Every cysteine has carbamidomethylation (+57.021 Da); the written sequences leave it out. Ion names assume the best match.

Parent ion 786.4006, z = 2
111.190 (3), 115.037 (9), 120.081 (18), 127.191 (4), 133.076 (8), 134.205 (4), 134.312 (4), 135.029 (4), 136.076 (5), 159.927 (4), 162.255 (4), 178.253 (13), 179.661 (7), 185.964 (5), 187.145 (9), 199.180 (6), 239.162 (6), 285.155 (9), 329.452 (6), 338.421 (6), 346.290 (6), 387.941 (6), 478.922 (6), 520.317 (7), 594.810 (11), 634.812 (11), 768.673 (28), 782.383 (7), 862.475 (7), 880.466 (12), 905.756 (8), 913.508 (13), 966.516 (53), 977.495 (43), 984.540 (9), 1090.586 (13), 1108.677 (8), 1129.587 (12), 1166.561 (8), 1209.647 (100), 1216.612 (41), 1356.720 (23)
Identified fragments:
  136.076 imm(Y)
  285.155 b3
  966.516 y8
  1129.587 y9
  1216.612 y10
Call: GNLASYPIDELVDR[+10.0083]
Posterior probability: 0.70
Other possibilities: none in contention
Precursor neutral mass: 1570.787 Da

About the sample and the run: Sampled organism(s): Homo sapiens. The study identifies proteins that interact with PD-1 in Jurkat T cells expressing Twin-Strep-tagged PD-1 after contact with SILAC heavy-labelled Raji B cells, expressing or lacking PD-L1, that present the superantigen SEE. Cells were analysed before stimulation and after 2 min of stimulation, in three independent replicates. Sample conditions: strain: Jurkat T cells with heavy-labelled Raji B cells; material: PD-1-OST affinity-purified complexes from cell lysate; extract: Strep-Tactin affinity purification. Enzyme used for proteolysis: trypsin. The instrument in this experiment was Orbitrap Fusion Lumos. Where isotope peaks gave a fragment's charge, it was converted to its singly charged m/z.